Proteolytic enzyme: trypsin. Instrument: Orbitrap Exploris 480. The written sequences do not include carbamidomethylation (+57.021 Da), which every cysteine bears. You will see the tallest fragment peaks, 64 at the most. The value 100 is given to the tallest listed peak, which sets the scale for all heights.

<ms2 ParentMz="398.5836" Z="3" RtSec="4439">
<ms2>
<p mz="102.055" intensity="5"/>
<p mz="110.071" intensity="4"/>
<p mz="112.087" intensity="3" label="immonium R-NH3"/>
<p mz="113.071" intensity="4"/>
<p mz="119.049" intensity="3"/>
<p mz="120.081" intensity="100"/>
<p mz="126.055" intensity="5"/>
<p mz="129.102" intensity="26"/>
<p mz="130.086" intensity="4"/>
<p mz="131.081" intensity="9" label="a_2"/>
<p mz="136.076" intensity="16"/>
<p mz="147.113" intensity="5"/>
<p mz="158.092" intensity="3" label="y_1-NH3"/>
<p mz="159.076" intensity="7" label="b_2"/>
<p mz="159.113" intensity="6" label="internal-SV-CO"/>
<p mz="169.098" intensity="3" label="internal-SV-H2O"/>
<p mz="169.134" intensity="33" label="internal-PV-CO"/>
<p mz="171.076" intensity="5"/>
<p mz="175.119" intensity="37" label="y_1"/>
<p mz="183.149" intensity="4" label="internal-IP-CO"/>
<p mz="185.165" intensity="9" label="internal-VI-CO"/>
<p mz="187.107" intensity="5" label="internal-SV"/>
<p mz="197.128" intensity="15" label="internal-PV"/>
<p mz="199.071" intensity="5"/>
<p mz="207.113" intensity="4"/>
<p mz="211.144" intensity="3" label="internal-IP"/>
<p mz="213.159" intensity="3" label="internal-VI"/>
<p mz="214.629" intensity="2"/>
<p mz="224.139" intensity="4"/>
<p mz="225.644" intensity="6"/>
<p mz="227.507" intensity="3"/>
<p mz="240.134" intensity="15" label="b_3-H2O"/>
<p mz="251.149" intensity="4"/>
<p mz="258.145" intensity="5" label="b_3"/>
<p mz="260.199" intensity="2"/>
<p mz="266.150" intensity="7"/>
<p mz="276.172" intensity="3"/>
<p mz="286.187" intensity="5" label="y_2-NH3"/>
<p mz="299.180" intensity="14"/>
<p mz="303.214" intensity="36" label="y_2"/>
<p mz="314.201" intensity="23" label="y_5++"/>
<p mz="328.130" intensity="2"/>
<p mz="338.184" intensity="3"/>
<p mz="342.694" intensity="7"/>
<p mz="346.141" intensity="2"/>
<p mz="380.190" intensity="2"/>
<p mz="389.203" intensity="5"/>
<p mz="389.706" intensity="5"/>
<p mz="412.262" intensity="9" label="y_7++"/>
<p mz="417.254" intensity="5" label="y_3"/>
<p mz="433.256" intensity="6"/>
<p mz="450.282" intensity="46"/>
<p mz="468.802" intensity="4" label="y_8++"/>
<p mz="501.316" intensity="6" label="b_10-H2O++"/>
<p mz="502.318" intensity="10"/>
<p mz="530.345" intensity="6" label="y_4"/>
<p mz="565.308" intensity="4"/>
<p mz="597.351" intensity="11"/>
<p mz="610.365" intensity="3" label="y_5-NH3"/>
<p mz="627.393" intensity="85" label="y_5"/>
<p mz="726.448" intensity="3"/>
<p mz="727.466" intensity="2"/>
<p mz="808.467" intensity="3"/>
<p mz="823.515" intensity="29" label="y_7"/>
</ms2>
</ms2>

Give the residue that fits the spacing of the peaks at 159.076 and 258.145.
Gap: 99.069 | Match: valine (V) | Residue mass: 99.068

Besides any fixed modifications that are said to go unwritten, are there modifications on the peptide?
No, nothing to report.

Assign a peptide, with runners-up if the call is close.
ASVIPVPLNKR (confidence 99%)

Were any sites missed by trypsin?
1 left uncut: after K10.